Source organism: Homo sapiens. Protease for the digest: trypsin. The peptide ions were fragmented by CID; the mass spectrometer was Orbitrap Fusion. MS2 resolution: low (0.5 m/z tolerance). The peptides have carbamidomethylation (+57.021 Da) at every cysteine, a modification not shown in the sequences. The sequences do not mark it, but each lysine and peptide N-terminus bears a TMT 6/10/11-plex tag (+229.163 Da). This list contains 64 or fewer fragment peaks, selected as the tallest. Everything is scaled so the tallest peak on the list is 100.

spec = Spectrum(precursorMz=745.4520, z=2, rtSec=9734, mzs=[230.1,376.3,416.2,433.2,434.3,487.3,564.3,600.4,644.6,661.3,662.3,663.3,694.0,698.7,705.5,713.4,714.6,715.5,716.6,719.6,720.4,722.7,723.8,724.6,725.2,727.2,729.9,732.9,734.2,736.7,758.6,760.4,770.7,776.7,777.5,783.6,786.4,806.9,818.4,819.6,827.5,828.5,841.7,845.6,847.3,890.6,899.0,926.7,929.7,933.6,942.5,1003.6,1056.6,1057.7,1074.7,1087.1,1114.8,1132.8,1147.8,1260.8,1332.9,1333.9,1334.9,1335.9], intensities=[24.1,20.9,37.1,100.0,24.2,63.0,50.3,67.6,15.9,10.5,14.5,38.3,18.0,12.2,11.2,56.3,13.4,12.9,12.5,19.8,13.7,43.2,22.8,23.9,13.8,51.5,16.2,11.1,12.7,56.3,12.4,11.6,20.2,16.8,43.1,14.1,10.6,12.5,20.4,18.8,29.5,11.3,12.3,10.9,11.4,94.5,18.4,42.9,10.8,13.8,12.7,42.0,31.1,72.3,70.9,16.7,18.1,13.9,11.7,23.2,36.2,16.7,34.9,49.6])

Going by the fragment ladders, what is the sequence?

The neutral mass is 1488.889 Da for the 2+ precursor at m/z 745.4520.

y ions read from the C-terminal end; the starting point is water plus a proton (19.018):
y1 376.3: +357.3 = K(+229.16)
y2 433.2: +56.9 = G
y3 564.3: +131.1 = M
y4 663.3: +99.0 = V
y5 777.5: +114.2 = N
y6 890.6: +113.1 = L/I
y7 1003.6: +113.0 = L/I
y8 1074.7: +71.1 = A
Gap from the last y ion to MH+: 415.2 = W with the terminal +229.16

b ions read from the N-terminal end; the starting point is a proton (1.007):
b1 416.2: +415.2 = W with the terminal +229.16
b2 487.3: +71.1 = A
b3 600.4: +113.1 = L/I
b4 713.4: +113.0 = L/I
b5 827.5: +114.1 = N
b6 926.7: +99.2 = V
b7 1057.7: +131.0 = M
b8 1114.8: +57.1 = G
From: last b ion; to: whole peptide (MH+ - H2O); difference: 357.1 = K(+229.16)

The spectrum is assigned to WAILNVMGK, calculated mass 1488.889 Da. The mass differences alone cannot distinguish L from I.

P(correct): 99%
Assigned peaks: y1 (376.3) | b1 (416.2) | y2 (433.2) | y2 13C (434.3) | b2 (487.3) | y3 (564.3) | b3 (600.4) | y4 (663.3) | b4 (713.4) | b4 13C (714.6) | p-H2O++ (736.7) | y5 (777.5) | b5 (827.5) | b5 13C (828.5) | y6 (890.6) | b6 (926.7) | y7 (1003.6) | b7 (1057.7) | y8 (1074.7) | b8 (1114.8)